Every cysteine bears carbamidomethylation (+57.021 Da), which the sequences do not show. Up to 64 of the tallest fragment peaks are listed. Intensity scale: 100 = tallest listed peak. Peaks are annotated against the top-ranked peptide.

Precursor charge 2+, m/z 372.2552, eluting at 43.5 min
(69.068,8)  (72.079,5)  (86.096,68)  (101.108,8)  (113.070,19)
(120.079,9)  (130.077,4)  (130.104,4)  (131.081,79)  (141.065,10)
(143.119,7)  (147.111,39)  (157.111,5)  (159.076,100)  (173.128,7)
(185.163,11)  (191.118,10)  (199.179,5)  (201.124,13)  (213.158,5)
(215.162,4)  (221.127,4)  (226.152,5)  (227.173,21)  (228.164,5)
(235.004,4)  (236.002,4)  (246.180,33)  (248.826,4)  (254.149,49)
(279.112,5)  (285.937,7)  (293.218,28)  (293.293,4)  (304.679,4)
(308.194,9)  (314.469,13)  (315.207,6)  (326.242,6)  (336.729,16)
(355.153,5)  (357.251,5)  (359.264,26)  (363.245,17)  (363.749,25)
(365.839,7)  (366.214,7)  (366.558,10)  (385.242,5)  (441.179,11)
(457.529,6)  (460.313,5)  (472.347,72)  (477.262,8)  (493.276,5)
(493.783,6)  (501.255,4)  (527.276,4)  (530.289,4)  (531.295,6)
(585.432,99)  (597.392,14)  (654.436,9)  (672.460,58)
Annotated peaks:
147.111,y1 +K
246.180,y2 +V
359.264,y3 +I
472.347,y4 +L
585.432,y5 +I
293.218,y5 2+
672.460,y6 +S
159.076,b2 +AS
385.242,b4 +IL
597.392,b6 +IV
228.164,y4-NH3 2+
141.065,b2-H2O
254.149,b3-H2O
131.081,a2
363.245,prec-H2O 2+
173.128,SI-CO internal
185.163,IV-CO internal
199.179,IL-CO internal
201.124,SI internal
213.158,IV internal
227.173,IL internal
326.242,LIV internal
72.079,Imm-V
86.096,Imm-L/I
101.108,Imm-K
Candidate: ASILIVK
Conf.: 99%
Other possibilities: none in contention
Formula: C35H66N8O9 | Precursor error: +0.8 ppm | Share of listed intensity explained: 73% | Bonds covered: 6 of 6 | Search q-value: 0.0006 | Source protein: Dehydrogenase/reductase SDR family member 4 (L484_013612, W9QX41) | Position in protein: 124-130 | Precursor neutral mass: 742.496 Da

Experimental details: Source species: Morus alba. Conditions of this sample: material: suspension culture cells; extract: total protein, phenol extraction, tryptic digest; time: 72 h. Proteins were proteolysed with trypsin. Run on 6550 iFunnel Q-TOF LC/MS, fragmented with CID.